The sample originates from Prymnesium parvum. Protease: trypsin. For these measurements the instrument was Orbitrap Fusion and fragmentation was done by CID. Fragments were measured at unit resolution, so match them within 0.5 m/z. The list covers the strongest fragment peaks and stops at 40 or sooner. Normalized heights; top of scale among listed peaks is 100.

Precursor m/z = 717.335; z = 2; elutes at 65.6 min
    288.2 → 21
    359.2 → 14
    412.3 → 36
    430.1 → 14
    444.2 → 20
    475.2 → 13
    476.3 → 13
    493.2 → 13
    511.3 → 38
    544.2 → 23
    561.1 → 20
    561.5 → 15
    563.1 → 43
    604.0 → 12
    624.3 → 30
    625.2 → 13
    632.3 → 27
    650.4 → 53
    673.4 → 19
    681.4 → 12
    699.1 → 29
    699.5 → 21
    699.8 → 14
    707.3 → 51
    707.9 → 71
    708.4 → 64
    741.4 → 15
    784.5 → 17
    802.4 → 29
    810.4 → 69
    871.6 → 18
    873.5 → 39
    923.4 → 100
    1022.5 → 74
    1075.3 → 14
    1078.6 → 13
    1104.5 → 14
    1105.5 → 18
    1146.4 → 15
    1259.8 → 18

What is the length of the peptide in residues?
12 residues.

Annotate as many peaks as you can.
{"y4": 563.1, "y5": 650.4, "y6": 810.4, "y7": 923.4, "y8": 1022.5, "y9²⁺": 561.5, "b4": 412.3, "b5": 511.3, "b6": 624.3, "b7": 784.5, "b8": 871.6, "y5-H2O": 632.3, "y9-NH3": 1104.5, "b5-H2O": 493.2, "precursor-H2O²⁺": 707.9, "b6+i": 625.2}

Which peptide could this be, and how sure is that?
SPQVVIC[+57.0215]SPMC[+57.0215]R (confident)

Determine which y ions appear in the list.
y4, y5, y6, y7, y8 and y9.